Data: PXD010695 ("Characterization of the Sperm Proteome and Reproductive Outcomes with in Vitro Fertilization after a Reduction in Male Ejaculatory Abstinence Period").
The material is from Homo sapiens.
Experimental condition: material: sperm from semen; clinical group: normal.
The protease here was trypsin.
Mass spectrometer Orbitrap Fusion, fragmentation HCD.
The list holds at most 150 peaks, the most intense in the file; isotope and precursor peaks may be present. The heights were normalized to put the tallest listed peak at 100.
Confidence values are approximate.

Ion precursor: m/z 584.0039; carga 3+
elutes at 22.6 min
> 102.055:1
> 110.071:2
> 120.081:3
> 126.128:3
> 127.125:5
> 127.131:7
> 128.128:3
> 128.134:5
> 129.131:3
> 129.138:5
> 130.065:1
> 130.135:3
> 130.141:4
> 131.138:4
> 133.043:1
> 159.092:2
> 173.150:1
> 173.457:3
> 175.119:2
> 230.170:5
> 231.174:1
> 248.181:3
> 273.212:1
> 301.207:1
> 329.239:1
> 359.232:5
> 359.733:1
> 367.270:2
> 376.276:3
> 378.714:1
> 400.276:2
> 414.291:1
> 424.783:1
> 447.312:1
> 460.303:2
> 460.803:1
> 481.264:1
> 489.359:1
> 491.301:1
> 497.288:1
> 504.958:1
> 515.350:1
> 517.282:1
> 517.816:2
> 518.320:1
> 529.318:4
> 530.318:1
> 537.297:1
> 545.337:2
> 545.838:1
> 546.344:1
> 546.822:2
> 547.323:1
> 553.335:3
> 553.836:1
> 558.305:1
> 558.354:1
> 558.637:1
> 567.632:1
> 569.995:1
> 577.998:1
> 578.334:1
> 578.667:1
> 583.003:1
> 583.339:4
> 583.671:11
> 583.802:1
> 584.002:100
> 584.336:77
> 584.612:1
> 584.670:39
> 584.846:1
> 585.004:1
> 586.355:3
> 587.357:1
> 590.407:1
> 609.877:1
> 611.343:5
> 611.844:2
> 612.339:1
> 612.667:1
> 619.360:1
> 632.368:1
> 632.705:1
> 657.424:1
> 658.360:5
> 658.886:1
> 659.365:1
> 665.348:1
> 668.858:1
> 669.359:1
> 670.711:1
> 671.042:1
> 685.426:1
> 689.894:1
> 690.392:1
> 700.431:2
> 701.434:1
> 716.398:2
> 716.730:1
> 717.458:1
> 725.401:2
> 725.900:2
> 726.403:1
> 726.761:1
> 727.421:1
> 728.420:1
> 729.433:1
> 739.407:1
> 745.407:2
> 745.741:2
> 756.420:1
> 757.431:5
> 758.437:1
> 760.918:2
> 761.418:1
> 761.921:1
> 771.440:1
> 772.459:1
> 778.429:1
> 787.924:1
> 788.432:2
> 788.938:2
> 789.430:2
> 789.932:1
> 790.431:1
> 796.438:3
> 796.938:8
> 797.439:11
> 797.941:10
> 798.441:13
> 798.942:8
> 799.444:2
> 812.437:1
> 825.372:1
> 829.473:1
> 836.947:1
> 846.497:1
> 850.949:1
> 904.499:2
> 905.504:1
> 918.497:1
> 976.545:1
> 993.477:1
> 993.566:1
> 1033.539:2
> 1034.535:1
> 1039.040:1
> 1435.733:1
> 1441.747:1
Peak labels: 175.119: y1; 717.458: y4; 359.232: y4²⁺; 846.497: y5; 993.566: y6; 497.288: y6²⁺; 546.822: y7²⁺; 611.343: y8²⁺; 668.858: y9²⁺; 725.401: y10²⁺; 301.207: b1; 414.291: b2; 529.318: b3; 658.360: b4; 757.431: b5; 904.499: b6; 1033.539: b7; 515.350: y2-NH3; 700.431: y4-NH3; 829.473: y5-NH3; 976.545: y6-NH3; 716.398: y10-H2O²⁺; 273.212: a1; 729.433: a5; 577.998: prec-H2O³⁺; 584.002: prec³⁺; 102.055: immonium E; 120.081: immonium F; 230.170: cleaved tag; 126.128: reporter ion; 127.125: reporter ion; 127.131: reporter ion; 128.128: reporter ion; 128.134: reporter ion; 129.131: reporter ion; 129.138: reporter ion; 130.135: reporter ion; 130.141: reporter ion; 131.138: reporter ion; 231.174: cleaved tag iso1; 359.733: y4²⁺ iso1; 530.318: b3 iso1; 547.323: y7²⁺ iso1; 578.334: prec-H2O³⁺ iso1; 578.667: prec-H2O³⁺ iso2; 584.336: prec³⁺ iso1; 584.670: prec³⁺ iso2; 585.004: prec³⁺ iso3; 611.844: y8²⁺ iso1; 659.365: b4 iso1; 669.359: y9²⁺ iso1; 701.434: y4-NH3 iso1; 725.900: y10²⁺ iso1; 726.403: y10²⁺ iso2; 758.437: b5 iso1; 905.504: b6 iso1; 1034.535: b7 iso1
Likeliest peptide: (tmt)-AIDEVFEGQK(tmt)R
ID confidence: 99%
Chemical formula: C72[13C]8H130N18[15N]2O23; Precursor mass error: +4.1 ppm; Protein match: Ciliary microtubule inner protein 4 (CIMIP4, O43247); Location: 167-177; Protein's organism: Homo sapiens; Observed mass: 1748.990 Da; Residues whose order the peaks leave open: G8-K10